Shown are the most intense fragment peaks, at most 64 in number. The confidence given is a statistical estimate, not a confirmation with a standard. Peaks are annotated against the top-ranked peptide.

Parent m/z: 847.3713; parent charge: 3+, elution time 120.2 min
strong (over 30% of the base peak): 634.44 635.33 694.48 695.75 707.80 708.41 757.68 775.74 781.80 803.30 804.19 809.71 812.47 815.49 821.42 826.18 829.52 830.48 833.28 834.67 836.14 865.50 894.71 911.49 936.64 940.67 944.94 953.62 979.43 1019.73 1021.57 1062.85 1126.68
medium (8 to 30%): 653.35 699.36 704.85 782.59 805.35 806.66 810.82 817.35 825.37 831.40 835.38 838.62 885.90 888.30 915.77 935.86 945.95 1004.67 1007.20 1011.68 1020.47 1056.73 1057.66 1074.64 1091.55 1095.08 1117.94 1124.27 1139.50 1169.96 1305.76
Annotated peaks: 694.48 (y6) | 865.50 (y8 +GN) | 979.43 (y9 +N) | 1126.68 (y10 +F) | 815.49 (y14^2+) | 953.62 (y16^2+ +FE) | 1074.64 (y18^2+ +NQ) | 635.33 (b5) | 911.49 (b7 +FE) | 634.44 (b10^2+ +NQN) | 707.80 (b11^2+ +F) | 838.62 (b13^2+ +FN) | 1124.27 (b19^2+) | 1007.20 (b17-H2O^2+)
Rank 1: MNFNQFENQNFFNGNPSDTFK (highly likely, 90%)
Mods: none
Molecular formula: C113H154N30O36S
Intensity explained: 29%
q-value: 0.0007
Order not shown by the fragments: M1-F3, N4-Q5, F6-E7, N8-N10, G14-N15, P16-T19, F20-K21

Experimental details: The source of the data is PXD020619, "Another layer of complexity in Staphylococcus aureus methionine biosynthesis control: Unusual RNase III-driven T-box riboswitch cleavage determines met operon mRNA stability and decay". The sample was obtained from Staphylococcus aureus subsp. aureus str. Newman. The protease here was trypsin. Method used for fragmentation: CID. Fragment masses are of low resolution, good to about 0.5 m/z.